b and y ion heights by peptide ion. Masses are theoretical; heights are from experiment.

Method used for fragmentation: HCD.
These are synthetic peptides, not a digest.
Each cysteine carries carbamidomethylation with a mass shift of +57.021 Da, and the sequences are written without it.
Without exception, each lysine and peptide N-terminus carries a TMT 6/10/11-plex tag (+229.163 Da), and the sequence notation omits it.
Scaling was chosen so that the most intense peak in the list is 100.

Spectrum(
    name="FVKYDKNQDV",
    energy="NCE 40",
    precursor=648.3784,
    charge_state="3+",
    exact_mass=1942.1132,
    mz=[118.086, 233.113, 361.172, 377.239, 417.286, 476.307, 498.818, 556.331, 734.414, 783.948, 791.982, 832.473, 947.500, 996.628, 1110.563],
    RelativeIntensity=[4, 2, 2, 73, 20, 35, 7, 100, 15, 9, 3, 36, 8, 1, 11],
    ann=["y1", "y2", "y3", "b1", "b3(2+)", "b2", "b4(2+)", "b5(2+)", "y8(2+)", "y9(2+)", "b7(2+)", "y5", "y6", "b4", "y7"]
)

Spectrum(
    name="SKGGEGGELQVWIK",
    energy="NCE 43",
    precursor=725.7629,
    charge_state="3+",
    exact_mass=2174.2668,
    mz=[317.202, 337.734, 366.244, 376.276, 394.755, 459.276, 487.787, 489.360, 516.298, 580.819, 637.361, 674.460, 675.439, 701.391, 731.482, 750.925, 774.508, 788.503, 902.566, 917.546, 974.567, 1031.589, 1160.631, 1273.715, 1401.774],
    RelativeIntensity=[7, 4, 3, 100, 5, 16, 10, 53, 24, 89, 24, 4, 32, 28, 1, 3, 9, 2, 2, 3, 3, 4, 10, 3, 2],
    ann=["b1", "b2(2+)", "b3(2+)", "y1", "b4(2+)", "b5(2+)", "b6(2+)", "y2", "b7(2+)", "b8(2+)", "b9(2+)", "b2", "y3", "b10(2+)", "b3", "b11(2+)", "y4", "b4", "y5", "b5", "b6", "b7", "b8", "b9", "b10"]
)

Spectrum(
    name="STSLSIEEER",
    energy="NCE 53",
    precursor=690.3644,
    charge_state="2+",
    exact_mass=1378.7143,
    mz=[175.119, 304.162, 317.202, 418.250, 433.204, 505.282, 562.247, 618.366, 705.398, 762.363],
    RelativeIntensity=[100, 49, 33, 30, 10, 85, 4, 38, 32, 3],
    ann=["y1", "y2", "b1", "b2", "y3", "b3", "y4", "b4", "b5", "y6"]
)

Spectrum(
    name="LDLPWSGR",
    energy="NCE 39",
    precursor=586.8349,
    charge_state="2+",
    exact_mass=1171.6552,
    mz=[175.119, 232.140, 319.172, 343.254, 458.281, 505.252, 571.365, 602.305, 668.418, 715.389, 830.416, 854.497, 941.529],
    RelativeIntensity=[29, 6, 6, 15, 100, 3, 63, 30, 8, 73, 12, 8, 4],
    ann=["y1", "y2", "y3", "b1", "b2", "y4", "b3", "y5", "b4", "y6", "y7", "b5", "b6"]
)

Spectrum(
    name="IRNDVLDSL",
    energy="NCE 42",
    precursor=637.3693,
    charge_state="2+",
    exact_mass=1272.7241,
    mz=[132.102, 219.134, 343.254, 364.716, 414.250, 470.793, 499.355, 528.306, 571.822, 728.425, 827.494, 931.484, 940.578, 1055.605],
    RelativeIntensity=[7, 9, 4, 100, 11, 9, 1, 38, 3, 14, 5, 1, 2, 4],
    ann=["y1", "y2", "b1", "b4(2+)", "b5(2+)", "b6(2+)", "b2", "b7(2+)", "b8(2+)", "b4", "b5", "y8", "b6", "b7"]
)

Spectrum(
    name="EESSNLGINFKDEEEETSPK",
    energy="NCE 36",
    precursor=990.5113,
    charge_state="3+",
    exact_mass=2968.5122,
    mz=[359.213, 376.276, 473.328, 488.255, 560.361, 575.287, 661.408, 662.319, 776.362, 790.451, 839.464, 889.446, 896.978, 898.970, 919.493, 946.468, 955.991, 961.499, 1012.533, 1026.020, 1041.044, 1048.536, 1059.552, 1090.542, 1173.595, 1177.579, 1198.123, 1241.639, 1292.605, 1320.663],
    RelativeIntensity=[29, 21, 100, 29, 25, 14, 25, 11, 32, 14, 7, 25, 25, 7, 14, 32, 7, 7, 11, 7, 7, 11, 18, 4, 11, 18, 4, 7, 14, 7],
    ann=["b1", "y1", "y2", "b2", "y3", "b3", "y4", "b4", "b5", "y5", "b11(2+)", "b6", "b12(2+)", "y11(2+)", "y6", "b7", "y12(2+)", "b13(2+)", "y13(2+)", "b14(2+)", "y14(2+)", "y7", "b8", "b15(2+)", "b9", "y8", "y17(2+)", "y18(2+)", "y9", "b10"]
)

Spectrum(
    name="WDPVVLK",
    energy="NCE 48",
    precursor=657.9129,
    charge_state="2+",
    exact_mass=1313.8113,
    mz=[376.276, 416.250, 489.360, 531.276, 588.428, 628.329, 687.497, 727.398, 784.549, 826.466, 899.576],
    RelativeIntensity=[56, 32, 40, 100, 21, 10, 4, 14, 18, 5, 1],
    ann=["y1", "b1", "y2", "b2", "y3", "b3", "y4", "b4", "y5", "b5", "y6"]
)

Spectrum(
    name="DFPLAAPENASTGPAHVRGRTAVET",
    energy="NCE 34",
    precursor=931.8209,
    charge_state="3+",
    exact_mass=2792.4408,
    mz=[345.197, 492.266, 563.310, 589.318, 675.865, 676.362, 702.402, 733.384, 769.905, 773.440, 844.477, 862.445, 889.485, 903.455, 975.493, 1011.012, 1031.039, 1046.530, 1103.072, 1151.599, 1225.133],
    RelativeIntensity=[100, 55, 4, 11, 10, 7, 20, 9, 5, 36, 63, 20, 8, 5, 29, 18, 5, 14, 7, 66, 40],
    ann=["b1", "b2", "y10(2+)", "b3", "y13(2+)", "y6", "b4", "y7", "y15(2+)", "b5", "b6", "y17(2+)", "y8", "b16(2+)", "y19(2+)", "y20(2+)", "b18(2+)", "y21(2+)", "y22(2+)", "y23(2+)", "y24(2+)"]
)